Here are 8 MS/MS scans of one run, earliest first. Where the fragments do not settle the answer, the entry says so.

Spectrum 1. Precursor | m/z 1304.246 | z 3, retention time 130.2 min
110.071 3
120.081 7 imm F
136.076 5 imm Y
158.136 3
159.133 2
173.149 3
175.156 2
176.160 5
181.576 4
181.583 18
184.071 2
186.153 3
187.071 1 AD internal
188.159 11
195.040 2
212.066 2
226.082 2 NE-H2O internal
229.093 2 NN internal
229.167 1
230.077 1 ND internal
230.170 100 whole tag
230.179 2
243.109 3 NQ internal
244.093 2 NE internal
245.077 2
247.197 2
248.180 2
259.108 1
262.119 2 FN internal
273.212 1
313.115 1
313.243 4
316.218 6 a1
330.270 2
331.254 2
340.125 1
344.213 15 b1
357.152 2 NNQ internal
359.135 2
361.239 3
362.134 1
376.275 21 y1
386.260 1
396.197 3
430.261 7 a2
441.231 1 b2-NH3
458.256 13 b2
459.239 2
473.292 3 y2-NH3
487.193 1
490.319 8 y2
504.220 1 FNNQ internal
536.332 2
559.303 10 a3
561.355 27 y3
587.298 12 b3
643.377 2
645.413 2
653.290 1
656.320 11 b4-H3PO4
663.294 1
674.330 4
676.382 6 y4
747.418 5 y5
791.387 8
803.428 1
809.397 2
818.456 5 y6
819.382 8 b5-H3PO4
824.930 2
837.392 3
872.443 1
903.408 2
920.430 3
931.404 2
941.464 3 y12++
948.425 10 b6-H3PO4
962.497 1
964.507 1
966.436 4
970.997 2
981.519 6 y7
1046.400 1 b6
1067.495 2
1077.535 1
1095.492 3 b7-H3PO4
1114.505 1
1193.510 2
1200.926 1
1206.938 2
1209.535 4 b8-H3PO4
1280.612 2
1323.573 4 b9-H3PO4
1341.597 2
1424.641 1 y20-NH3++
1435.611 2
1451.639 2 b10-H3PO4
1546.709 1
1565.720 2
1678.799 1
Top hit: [TMT6plex]-NNES[Phospho]YEFNNQILSS[Phospho]FK[TMT6plex]S[Phospho]NDYAADANK[TMT6plex]
Chance of being right: 20%
Runners-up: [TMT6plex]-NNES[Phospho]YEFNNQILS[Phospho]SFK[TMT6plex]S[Phospho]NDYAADANK[TMT6plex] (confidence 15%); [TMT6plex]-NNESYEFNNQILS[Phospho]S[Phospho]FK[TMT6plex]S[Phospho]NDYAADANK[TMT6plex] (confidence 10%); [TMT6plex]-NNES[Phospho]YEFNNQILS[Phospho]S[Phospho]FK[TMT6plex]SNDYAADANK[TMT6plex] (confidence 5%)
These differ only in where the modification sits.
Observed mass: 3909.716 Da

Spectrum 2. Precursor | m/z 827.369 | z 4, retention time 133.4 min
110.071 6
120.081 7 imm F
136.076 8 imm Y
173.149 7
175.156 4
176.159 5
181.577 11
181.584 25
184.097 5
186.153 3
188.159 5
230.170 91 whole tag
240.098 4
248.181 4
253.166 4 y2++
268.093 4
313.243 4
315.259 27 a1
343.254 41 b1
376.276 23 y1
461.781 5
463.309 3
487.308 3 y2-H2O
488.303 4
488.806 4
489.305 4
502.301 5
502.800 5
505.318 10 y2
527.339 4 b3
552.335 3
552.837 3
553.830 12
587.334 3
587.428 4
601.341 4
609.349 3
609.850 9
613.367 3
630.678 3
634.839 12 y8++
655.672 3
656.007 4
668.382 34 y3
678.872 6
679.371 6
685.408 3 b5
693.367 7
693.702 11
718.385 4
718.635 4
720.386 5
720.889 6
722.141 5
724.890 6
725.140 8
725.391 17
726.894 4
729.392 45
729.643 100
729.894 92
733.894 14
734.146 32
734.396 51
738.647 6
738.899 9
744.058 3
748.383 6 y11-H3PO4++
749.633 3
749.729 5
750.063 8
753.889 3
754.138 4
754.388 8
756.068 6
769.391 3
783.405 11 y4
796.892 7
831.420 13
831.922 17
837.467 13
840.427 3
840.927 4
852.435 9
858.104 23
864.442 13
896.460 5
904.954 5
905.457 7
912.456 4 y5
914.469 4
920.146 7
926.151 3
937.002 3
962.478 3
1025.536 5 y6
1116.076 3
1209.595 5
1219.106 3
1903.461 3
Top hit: [TMT6plex]-LPSTGS[Phospho]T[Phospho]IRFPS[Phospho]TGS[Phospho]SRLEDYEK[TMT6plex]
Chance of being right: 25%
Runners-up: [TMT6plex]-LPSTGS[Phospho]T[Phospho]IRFPS[Phospho]T[Phospho]GSSRLEDYEK[TMT6plex] (confidence 10%); [TMT6plex]-LPST[Phospho]GS[Phospho]T[Phospho]IRFPSTGS[Phospho]SRLEDYEK[TMT6plex] (confidence 10%); [TMT6plex]-LPST[Phospho]GS[Phospho]TIRFPS[Phospho]TGS[Phospho]SRLEDYEK[TMT6plex] (confidence 10%)
These differ only in where the modification sits.
Observed mass: 3305.447 Da

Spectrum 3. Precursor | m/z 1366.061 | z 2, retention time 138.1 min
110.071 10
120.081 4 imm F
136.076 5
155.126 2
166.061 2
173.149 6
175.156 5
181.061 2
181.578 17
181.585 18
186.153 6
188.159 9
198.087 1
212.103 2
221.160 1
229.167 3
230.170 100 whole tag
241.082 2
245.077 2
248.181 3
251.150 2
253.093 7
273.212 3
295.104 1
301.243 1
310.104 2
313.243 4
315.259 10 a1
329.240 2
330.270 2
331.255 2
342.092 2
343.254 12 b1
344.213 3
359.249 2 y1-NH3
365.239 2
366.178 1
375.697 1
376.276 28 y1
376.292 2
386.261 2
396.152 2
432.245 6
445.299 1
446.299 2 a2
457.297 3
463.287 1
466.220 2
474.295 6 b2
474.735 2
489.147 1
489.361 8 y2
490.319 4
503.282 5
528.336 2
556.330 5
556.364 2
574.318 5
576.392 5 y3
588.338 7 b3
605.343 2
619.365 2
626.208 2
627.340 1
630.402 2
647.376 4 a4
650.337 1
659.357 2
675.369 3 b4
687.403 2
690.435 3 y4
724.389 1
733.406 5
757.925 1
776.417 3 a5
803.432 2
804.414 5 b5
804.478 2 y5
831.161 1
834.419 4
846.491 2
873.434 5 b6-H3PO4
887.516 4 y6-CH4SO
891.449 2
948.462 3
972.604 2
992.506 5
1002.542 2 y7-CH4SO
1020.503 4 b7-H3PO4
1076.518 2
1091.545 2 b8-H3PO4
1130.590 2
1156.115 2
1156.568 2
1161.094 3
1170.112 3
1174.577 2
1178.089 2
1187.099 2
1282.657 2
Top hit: [TMT6plex]-LMNSES[Phospho]FAT[Phospho]S[Phospho]QDM[Oxidation]NNSIK[TMT6plex]
Chance of being right: 75%
Observed mass: 2730.107 Da

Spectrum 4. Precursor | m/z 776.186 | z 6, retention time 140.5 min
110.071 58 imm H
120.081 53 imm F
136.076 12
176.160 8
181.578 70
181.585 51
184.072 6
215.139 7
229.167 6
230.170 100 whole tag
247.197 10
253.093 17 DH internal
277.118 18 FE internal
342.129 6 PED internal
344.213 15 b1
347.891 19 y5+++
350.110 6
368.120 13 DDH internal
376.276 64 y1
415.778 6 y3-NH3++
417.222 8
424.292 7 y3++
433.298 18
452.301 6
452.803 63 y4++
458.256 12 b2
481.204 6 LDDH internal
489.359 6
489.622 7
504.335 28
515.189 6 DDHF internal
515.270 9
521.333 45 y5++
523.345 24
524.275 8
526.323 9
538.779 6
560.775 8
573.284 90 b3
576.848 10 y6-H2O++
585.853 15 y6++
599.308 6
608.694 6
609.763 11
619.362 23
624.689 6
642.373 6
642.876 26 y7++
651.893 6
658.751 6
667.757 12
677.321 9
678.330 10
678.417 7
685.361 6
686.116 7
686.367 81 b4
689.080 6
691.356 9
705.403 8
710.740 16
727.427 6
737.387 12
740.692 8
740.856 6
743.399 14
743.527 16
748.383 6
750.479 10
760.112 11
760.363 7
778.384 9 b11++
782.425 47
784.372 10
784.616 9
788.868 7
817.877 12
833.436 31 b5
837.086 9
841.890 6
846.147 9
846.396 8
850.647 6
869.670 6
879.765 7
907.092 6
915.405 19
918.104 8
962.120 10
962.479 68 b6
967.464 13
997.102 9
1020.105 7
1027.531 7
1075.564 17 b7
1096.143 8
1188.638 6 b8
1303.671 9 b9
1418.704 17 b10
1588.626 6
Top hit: [TMT6plex]-NNDIFEILDDHFDEDS[Phospho]DRPEDMNS[Phospho]INEHGNK[TMT6plex]K[TMT6plex] selected as M+2
Chance of being right: 90%
Runners-up: [TMT6plex]-NNDIFEILDDHFDEDS[Phospho]DRPEDMN[Deamidated]S[Phospho]INEHGNK[TMT6plex]K[TMT6plex] selected as M+1 (confidence 5%)
Deamidation and a 13C precursor both add about 1 Da.
Chemical formula: C182[13C]12H298N49[15N]3O74P2S
Species: Plasmodium falciparum
Observed mass: 4651.072 Da (M+2 peak)

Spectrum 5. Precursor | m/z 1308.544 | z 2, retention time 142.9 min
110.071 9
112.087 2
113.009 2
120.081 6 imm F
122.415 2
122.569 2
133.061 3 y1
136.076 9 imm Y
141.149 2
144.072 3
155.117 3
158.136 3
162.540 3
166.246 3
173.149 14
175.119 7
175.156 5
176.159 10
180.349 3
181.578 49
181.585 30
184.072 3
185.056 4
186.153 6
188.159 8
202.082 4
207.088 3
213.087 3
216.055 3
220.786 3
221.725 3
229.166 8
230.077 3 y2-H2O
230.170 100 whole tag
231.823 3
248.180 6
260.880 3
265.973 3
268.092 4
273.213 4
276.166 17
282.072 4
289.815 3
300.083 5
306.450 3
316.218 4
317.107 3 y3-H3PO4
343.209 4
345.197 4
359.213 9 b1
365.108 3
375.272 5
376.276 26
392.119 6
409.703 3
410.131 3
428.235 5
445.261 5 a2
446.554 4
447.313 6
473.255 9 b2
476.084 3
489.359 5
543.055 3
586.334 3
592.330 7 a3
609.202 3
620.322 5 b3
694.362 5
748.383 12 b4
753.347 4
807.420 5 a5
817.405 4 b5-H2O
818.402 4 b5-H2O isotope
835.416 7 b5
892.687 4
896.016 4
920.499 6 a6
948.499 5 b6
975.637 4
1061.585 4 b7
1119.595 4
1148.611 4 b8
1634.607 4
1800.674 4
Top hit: [TMT6plex]-ENFQSLLSEYNSDNSNES[Phospho]DN selected as M+1
Chance of being right: 30%
Runners-up: [TMT6plex]-ENFQSLLSEYNSDNS[Phospho]NESDN selected as M+1 (confidence 25%); [TMT6plex]-ENFQSLLSEYNS[Phospho]DNSNESDN selected as M+1 (confidence 20%)
These differ only in where the modification sits.
Observed mass: 2615.073 Da (M+1 peak)

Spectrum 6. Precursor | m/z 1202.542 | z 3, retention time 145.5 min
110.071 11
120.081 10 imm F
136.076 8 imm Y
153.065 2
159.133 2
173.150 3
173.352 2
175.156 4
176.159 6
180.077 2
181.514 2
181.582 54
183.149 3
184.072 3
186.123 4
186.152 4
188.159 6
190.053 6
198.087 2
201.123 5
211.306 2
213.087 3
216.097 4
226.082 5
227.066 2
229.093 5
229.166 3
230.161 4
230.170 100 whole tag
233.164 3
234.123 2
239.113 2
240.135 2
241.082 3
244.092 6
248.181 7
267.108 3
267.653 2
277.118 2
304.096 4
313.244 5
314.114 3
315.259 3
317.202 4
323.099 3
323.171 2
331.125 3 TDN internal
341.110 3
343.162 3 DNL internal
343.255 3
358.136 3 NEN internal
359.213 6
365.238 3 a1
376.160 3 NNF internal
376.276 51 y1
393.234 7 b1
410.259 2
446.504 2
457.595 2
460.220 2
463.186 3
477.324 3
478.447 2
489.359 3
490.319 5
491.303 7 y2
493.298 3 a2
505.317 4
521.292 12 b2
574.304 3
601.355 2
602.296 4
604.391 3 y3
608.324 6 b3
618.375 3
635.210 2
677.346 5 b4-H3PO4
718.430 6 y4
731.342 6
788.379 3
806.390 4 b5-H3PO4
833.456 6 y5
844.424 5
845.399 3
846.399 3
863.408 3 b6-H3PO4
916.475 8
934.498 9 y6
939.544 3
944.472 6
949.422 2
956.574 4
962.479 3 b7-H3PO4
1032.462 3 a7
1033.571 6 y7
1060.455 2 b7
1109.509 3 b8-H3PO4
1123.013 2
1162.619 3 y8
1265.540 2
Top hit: [TMT6plex]-YQSS[Phospho]EGVM[Oxidation]NENNENNFLFEVTDNLDK[TMT6plex] selected as M+1
Chance of being right: 50%
Runners-up: [TMT6plex]-YQSS[Phospho]EGVM[Oxidation]NEN[Deamidated]NENNFLFEVTDNLDK[TMT6plex] (confidence 10%); [TMT6plex]-YQSS[Phospho]EGVM[Oxidation]NENNENN[Deamidated]FLFEVTDNLDK[TMT6plex] (confidence 10%); [TMT6plex]-YQSS[Phospho]EGVM[Oxidation]NENNEN[Deamidated]NFLFEVTDNLDK[TMT6plex] (confidence 10%)
Deamidation and a 13C precursor both add about 1 Da.
Observed mass: 3604.604 Da (M+1 peak)

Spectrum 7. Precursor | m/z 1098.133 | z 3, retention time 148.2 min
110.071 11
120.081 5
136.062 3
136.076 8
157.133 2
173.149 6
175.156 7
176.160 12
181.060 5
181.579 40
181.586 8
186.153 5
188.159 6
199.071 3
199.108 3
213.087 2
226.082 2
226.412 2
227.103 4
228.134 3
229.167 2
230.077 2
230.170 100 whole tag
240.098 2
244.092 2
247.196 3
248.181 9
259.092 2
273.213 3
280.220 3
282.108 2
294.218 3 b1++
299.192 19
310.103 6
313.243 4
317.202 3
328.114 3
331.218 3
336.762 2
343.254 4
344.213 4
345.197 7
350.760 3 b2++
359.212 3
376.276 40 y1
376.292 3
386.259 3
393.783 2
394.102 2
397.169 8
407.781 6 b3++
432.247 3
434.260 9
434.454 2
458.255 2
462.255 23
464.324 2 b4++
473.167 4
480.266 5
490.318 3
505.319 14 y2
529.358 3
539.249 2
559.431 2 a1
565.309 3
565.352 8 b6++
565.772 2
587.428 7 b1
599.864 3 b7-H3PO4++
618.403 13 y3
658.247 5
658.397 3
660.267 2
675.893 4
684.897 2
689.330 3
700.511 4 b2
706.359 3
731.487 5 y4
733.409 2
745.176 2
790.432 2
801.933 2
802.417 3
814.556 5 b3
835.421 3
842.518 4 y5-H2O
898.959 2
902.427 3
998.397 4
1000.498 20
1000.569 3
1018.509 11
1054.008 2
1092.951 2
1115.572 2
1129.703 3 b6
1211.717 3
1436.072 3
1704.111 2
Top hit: [TMT6plex]-K[TMT6plex]INLSDS[Phospho]S[Phospho]T[Phospho]DS[Phospho]EDM[Oxidation]DEIIEK[TMT6plex]
Chance of being right: 95%
Chemical formula: C116[13C]12H217N26[15N]3O60P4S
Species: Plasmodium falciparum
Observed mass: 3291.377 Da

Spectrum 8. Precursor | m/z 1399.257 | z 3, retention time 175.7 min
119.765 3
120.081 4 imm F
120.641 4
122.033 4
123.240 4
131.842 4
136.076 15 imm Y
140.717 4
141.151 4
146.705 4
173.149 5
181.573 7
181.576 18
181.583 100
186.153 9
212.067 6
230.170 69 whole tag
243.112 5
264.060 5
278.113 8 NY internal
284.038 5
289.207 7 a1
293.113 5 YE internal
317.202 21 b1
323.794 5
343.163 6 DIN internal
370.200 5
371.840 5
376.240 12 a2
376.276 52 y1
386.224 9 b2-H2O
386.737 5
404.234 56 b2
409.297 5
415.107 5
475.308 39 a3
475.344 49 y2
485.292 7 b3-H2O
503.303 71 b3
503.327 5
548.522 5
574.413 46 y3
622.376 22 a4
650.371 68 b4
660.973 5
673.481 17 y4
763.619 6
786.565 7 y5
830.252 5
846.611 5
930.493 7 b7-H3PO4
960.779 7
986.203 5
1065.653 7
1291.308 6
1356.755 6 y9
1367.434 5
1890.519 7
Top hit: [TMT6plex]-SSVFPS[Phospho]NS[Phospho]TTS[Phospho]C[Carbamidomethyl]NDNSNNDDINYEYDLVVVK[TMT6plex]
Chance of being right: 10%
Runners-up: [TMT6plex]-SSVFPS[Phospho]NS[Phospho]TTSC[Carbamidomethyl]NDNS[Phospho]NNDDINYEYDLVVVK[TMT6plex] (confidence 5%); [TMT6plex]-SSVFPS[Phospho]NS[Phospho]T[Phospho]TSC[Carbamidomethyl]NDNSNNDDINYEYDLVVVK[TMT6plex] (confidence 5%); [TMT6plex]-SSVFPS[Phospho]NS[Phospho]TT[Phospho]SC[Carbamidomethyl]NDNSNNDDINYEYDLVVVK[TMT6plex] (confidence 5%)
These differ only in where the modification sits.
Observed mass: 4194.749 Da

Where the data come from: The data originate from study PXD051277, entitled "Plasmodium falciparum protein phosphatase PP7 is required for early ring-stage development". Organism of origin: Plasmodium falciparum 3D7. Sample details: strain: 3D7 DiCre PP7-HA:loxP; material: schizonts (saponin-lysed parasite pellet); medium: RPMI 1640 with Albumax II in human erythrocytes; extract: SMOAC phosphopeptide enrichment, basic reversed-phase fractionation; tmt channels: vehicle (DMSO) vs rapamycin-induced PP7 disruption, 5 each; fraction: fraction 4. Digestion enzyme: trypsin. Precursors were fragmented using HCD; instrument: Orbitrap Eclipse.